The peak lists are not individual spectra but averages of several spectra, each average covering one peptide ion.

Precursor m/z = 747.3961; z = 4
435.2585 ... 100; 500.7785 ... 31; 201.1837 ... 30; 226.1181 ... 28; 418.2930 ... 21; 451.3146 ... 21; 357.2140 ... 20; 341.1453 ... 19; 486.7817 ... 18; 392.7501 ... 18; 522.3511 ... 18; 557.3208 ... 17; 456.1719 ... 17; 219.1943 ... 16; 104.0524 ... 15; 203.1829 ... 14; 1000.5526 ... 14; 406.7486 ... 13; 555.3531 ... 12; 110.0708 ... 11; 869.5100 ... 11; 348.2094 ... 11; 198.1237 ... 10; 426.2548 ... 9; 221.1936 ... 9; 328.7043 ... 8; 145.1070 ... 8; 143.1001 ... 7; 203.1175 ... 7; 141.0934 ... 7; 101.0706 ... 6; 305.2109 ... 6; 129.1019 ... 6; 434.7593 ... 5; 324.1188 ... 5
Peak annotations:
ion	m/z
imm. Q	101.0706
imm. M	104.0524
imm. H	110.0708
internal-PQ-CO	198.1237
internal-PQ	226.1181
cleaved tag	305.2109
b3(2+)	328.7043
internal-PQD	341.1453
b4-H2O(2+)	348.2094
b4(2+)	357.2140
b5(2+)	406.7486
b1	418.2930
b6-H2O(2+)	426.2548
b6(2+)	435.2585
y1	451.3146
internal-PQDD	456.1719
b7(2+)	500.7785
y2	522.3511
b2	555.3531
b8(2+)	557.3208
b6	869.5100
b7	1000.5526
Top hit: (+304.21)-LHTGVGMIFLPQDDTFMQEAK(+304.21)
Estimated probability: 0.99
Modified residues: an iTRAQ 8-plex tag on the N-terminus and an iTRAQ 8-plex tag on K21
Chemical formula: C120[13C]14H212N32[15N]2O38S2
Calculated monoisotopic mass: 2985.5554 Da
Matched intensity: 74%
Cleavages seen: 10 of 20
Organism: Arabidopsis thaliana
Order not fixed by the main ion series: F9-E19

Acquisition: Origin (species): Arabidopsis thaliana. Fragmentation method: HCD.